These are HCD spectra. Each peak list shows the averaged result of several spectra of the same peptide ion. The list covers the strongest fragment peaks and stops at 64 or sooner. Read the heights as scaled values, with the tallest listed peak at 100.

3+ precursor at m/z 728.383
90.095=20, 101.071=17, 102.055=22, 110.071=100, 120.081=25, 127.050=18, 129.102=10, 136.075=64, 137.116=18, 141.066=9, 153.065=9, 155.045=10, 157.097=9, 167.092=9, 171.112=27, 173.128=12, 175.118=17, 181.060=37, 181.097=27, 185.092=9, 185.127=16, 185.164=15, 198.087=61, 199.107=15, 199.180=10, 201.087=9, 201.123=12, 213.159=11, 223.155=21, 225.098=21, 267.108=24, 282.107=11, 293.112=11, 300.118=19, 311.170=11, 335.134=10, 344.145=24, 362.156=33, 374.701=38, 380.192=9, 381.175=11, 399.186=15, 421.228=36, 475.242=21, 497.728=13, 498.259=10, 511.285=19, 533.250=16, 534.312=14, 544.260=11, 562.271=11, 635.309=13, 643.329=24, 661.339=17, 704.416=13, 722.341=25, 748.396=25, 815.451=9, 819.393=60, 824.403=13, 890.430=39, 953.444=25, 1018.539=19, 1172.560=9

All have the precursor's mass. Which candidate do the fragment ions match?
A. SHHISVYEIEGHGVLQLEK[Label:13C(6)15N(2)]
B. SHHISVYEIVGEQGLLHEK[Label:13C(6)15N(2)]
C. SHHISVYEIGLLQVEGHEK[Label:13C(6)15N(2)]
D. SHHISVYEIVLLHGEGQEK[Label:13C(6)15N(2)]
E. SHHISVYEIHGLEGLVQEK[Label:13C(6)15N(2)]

SHHISVYEIVGEQGLLHEK[Label:13C(6)15N(2)], listed as B. The b and y ion matches total 7 for A, 11 for B, 8 for C, 8 for D and 8 for E.

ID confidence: very strong
Ion assignments: 101.071 immonium Q; 102.055 immonium E; 110.071 immonium H; 136.075 immonium Y; 137.116 y1-18; 225.098 b2; 344.145 b3-18; 362.156 b3; 380.192 internal LHE; 421.228 y3; 475.242 b4; 534.312 y4; 544.260 b5-18; 562.271 b5; 643.329 b6-18; 661.339 b6; 704.416 y6; 815.451 y7-17; 824.403 b7; 953.444 b8; 1018.539 y9